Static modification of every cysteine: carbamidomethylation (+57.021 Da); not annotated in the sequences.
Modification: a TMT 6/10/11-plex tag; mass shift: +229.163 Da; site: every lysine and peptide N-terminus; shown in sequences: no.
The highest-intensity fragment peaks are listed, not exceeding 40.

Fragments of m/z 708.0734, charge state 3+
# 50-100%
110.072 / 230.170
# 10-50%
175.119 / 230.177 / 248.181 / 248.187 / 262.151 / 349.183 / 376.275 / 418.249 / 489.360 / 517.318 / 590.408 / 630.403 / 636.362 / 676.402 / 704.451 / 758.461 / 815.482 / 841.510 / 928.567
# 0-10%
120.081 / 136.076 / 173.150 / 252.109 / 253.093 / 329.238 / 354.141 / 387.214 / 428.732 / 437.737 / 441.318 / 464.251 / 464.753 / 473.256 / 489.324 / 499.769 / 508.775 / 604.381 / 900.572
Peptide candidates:
  TSVIQGIHTDHNTLK, firm, 99%
PTMs: only the fixed ones | Theoretical neutral mass: 2121.1948 Da | Error: +1.7 ppm | Explained intensity: 65% | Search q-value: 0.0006 | Source protein: Complex III assembly factor LYRM7 (LYRM7, Q5U5X0) | Protein positions: 68-82 | Species: Homo sapiens | Neutral mass: 2121.198 Da | Residues whose order the peaks leave open: T1-S2, H8-D10
Assigned peaks: 110.07 [imm. H], 230.17 [intact tag], 252.11 [internal-HN], 253.09 [internal-DH], 354.14 [internal-HTD], 376.28 [y(1)], 418.25 [b(2)], 489.32 [a(3)], 489.36 [y(2)], 517.32 [b(3)], 590.41 [y(3)], 630.40 [b(4)], 704.45 [y(4)], 758.46 [b(5)], 815.48 [b(6)], 841.51 [y(5)], 900.57 [a(7)], 928.57 [b(7)]

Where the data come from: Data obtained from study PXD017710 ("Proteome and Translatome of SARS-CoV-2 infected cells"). The sample comes from Homo sapiens. Experimental condition: run type: fraction series; material: cells; fraction: 8. Enzyme: trypsin. Precursors were fragmented using HCD; instrument: Q Exactive HF.